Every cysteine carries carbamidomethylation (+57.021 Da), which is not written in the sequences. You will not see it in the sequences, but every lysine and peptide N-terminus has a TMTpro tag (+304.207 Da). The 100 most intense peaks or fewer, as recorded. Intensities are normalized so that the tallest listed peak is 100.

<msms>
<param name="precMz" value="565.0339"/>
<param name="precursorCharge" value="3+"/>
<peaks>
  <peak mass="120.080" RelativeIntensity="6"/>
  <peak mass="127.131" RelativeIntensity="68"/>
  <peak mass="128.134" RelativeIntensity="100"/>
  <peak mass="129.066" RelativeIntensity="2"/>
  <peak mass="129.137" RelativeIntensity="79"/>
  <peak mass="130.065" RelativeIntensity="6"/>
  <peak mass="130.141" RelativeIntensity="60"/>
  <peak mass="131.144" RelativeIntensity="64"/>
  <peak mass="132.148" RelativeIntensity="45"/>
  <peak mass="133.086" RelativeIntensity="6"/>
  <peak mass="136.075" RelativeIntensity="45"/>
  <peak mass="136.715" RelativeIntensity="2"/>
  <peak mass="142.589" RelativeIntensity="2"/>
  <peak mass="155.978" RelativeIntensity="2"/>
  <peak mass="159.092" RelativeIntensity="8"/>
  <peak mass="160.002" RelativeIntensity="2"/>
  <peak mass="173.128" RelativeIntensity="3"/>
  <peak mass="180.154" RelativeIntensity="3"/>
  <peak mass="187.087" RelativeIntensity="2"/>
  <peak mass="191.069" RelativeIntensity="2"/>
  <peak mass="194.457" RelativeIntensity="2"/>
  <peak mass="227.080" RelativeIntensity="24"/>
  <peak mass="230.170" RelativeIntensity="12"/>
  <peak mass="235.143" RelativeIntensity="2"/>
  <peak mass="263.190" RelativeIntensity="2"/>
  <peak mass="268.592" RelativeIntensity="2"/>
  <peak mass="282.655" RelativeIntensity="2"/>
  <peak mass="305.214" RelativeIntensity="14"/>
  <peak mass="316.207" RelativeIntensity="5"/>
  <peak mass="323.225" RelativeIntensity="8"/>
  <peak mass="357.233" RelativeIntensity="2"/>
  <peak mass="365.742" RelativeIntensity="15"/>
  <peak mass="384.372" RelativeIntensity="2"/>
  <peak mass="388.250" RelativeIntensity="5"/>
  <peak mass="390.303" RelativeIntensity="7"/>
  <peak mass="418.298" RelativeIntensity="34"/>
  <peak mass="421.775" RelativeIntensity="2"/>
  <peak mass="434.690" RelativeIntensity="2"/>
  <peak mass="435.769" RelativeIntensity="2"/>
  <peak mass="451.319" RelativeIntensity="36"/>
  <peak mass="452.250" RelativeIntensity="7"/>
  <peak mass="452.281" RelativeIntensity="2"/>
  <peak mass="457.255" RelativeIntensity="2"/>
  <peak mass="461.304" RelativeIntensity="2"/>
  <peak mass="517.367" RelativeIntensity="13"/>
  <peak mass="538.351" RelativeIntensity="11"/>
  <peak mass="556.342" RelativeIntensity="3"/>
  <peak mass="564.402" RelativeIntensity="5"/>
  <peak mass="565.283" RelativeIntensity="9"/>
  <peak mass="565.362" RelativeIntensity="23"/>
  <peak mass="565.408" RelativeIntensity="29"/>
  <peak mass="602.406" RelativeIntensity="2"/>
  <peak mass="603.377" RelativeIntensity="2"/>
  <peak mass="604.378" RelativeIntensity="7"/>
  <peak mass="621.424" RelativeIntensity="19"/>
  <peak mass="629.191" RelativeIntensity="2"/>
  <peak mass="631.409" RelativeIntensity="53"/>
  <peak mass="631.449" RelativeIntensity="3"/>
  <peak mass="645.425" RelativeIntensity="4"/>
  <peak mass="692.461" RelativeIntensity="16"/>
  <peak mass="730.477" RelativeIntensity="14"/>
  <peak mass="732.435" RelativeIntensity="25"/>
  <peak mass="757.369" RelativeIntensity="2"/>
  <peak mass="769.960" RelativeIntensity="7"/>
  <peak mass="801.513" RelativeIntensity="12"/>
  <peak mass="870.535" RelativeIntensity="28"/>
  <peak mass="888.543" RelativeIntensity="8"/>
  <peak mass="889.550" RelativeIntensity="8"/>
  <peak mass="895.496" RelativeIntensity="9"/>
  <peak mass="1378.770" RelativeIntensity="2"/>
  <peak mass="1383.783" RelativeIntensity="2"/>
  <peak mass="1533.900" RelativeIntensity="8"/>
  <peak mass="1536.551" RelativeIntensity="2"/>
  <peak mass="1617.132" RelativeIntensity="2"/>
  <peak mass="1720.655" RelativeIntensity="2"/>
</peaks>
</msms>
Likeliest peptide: IVNVASIAGLK [confident, 99%]
Theoretical neutral mass: 1692.0795 Da | Error: +0.2 ppm | Cleavages seen: 9 of 10 | Neutral mass: 1692.080 Da | Residues whose order the peaks leave open: G9-L10
Interpreted peaks:
451.319	y1
621.424	y3
692.461	y4
418.298	b1
517.367	b2
631.409	b3
730.477	b4
801.513	b5
888.543	b6
870.535	b6-H2O
390.303	a1
129.066	internal AG
305.214	cleaved tag
127.131	reporter ion
128.134	reporter ion
129.137	reporter ion
130.141	reporter ion
131.144	reporter ion
132.148	reporter ion
889.550	b6 isotope

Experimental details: Protease used: trypsin. Source instrument: Orbitrap Exploris 480. Charge deconvolution was applied to those fragments whose charge was readable.